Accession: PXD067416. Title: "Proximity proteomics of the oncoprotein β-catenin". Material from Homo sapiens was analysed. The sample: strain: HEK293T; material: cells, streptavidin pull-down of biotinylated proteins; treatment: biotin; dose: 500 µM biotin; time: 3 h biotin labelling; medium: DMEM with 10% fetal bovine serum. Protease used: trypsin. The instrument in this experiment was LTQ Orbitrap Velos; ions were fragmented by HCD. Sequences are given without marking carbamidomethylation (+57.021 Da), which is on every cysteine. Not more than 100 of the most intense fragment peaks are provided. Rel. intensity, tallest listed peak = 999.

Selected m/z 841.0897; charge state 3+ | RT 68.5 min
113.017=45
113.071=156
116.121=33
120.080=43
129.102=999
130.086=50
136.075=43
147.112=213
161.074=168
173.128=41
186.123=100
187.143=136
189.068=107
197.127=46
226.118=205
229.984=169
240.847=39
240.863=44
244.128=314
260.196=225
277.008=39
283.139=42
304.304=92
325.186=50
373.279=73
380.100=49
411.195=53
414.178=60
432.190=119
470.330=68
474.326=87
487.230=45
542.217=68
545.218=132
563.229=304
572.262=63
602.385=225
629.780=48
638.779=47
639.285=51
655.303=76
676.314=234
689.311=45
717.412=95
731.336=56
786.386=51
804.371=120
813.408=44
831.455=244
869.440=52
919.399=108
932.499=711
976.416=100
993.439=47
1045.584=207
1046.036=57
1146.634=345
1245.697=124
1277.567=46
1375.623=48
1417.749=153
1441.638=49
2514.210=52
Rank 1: GMDKMIQDGKGDVTITNDGATILK (confident)
Modified residues: none | Elemental formula: C105H181N29O38S2 | Monoisotopic mass: 2520.2564 Da | Precursor mass error: -3.6 ppm | Bonds covered: 19 of 23 | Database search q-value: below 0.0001 | Protein match: T-complex protein 1 subunit delta (CCT4, P50991) | Position in protein: 56-79
Fragment ions: y1-H2O (129.10) | y9 (932.50) | y11 (1146.63) | int DK (244.13) | b5 (563.23) | y8 (831.46) | b6 (676.31) | y6 (602.39) | y2 (260.20) | y1 (147.11) | y10 (1045.58) | a2 (161.07) | y14 (1417.75) | y3^2 (187.14) | b5-H2O (545.22) | y12 (1245.70) | b7 (804.37) | b4 (432.19) | b8 (919.40) | b2 (189.07) | int GK (186.12) | b9 (976.42) | y7 (717.41) | y4 (474.33) | y3 (373.28) | b11-H2O^2 (572.26) | b4-H2O (414.18) | b12^2+i (639.29) | y1-NH3 (130.09) | b13 (1375.62) | b12-H2O^2 (629.78) | b12^2 (638.78)